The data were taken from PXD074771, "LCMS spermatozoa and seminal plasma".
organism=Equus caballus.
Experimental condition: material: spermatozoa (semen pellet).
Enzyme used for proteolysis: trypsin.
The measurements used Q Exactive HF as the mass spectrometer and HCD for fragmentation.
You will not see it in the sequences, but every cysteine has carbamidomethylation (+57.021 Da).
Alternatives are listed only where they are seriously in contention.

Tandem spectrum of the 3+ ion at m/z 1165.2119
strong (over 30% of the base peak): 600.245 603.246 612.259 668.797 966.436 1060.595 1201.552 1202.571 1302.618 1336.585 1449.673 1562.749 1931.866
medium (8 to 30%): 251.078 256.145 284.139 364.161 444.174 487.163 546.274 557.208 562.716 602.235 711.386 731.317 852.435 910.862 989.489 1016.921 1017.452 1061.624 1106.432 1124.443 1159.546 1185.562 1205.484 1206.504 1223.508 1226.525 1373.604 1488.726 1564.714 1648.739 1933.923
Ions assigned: y6 at 711.39, y8 at 989.49, y10 at 1201.55, y11 at 1302.62, y13 at 1488.73, y14 at 1648.74, y16 at 1931.87, y16^2+ at 966.44, b10 at 1124.44, b10^2+ at 562.72, b11 at 1223.51, b11^2+ at 612.26, b12 at 1336.59, b12^2+ at 668.80, b13 at 1449.67, b14 at 1562.75, b10-18 at 1106.43, b11-18 at 1205.48, b11-18^2+ at 603.25, precursor-17^3+ at 1159.55, int PW-28 at 256.15, int PW at 284.14, int PWC at 444.17, int PWCSVT at 731.32
Proposed sequence: TYHTCTTDGSVLLIPWCSVTPDYDLHGAWK
Estimated confidence: probable
Calculated monoisotopic mass: 3492.6119 Da | Error: +0.6 ppm | Intensity explained: 66% | Bond coverage: 11 of 29 | From protein: Fibronectin type-II domain-containing protein (LOC100070087, A0A3Q2HNU3) | Protein positions: 99-128 | Organism: Equus caballus | Measured neutral mass: 3492.614 Da | Residues the ladder does not order: T1-S10, P15-W16, S18-V19, P21-D22, Y23-D24, L25-K30